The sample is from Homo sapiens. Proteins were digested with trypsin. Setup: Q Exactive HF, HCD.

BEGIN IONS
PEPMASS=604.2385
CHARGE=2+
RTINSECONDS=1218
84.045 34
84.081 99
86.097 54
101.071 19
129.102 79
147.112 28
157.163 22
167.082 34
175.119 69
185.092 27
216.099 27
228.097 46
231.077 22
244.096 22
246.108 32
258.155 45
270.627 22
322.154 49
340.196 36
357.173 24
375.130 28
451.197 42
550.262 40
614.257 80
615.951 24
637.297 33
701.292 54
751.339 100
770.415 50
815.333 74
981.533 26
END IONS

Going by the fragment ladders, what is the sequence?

The neutral mass is 1206.462 Da for the 2+ precursor at m/z 604.2385.

y series, read from the C-terminus, beginning at water plus a proton (19.018):
y1 175.119: +156.101 = R
y2 322.154: +147.035 = M(+15.99)
y3 451.197: +129.043 = E
y4 614.257: +163.060 = Y
y5 701.292: +87.035 = S
y6 815.333: +114.041 = N
Intact peptide (MH+) less the final y ion: 392.14 = a gap of unknown composition

Combined: [392.14]NSYEM(ox)R. These steps give only the mass of each gap.

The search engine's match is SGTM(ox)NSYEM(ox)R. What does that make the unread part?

392.14: SGTM(ox), 392.137 by calculation
Whole peptide: calculated 1206.465 Da, measured 1206.462.

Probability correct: 99%
Interpreted peaks: 84.045 = imm(E-H2O) | 175.119 = y1 | 228.097 = b3-H2O | 246.108 = b3 | 258.155 = y2-CH4SO | 322.154 = y2 | 375.130 = b4-H2O | 451.197 = y3 | 550.262 = y4-CH4SO | 614.257 = y4 | 637.297 = y5-CH4SO | 701.292 = y5 | 751.339 = y6-CH4SO | 815.333 = y6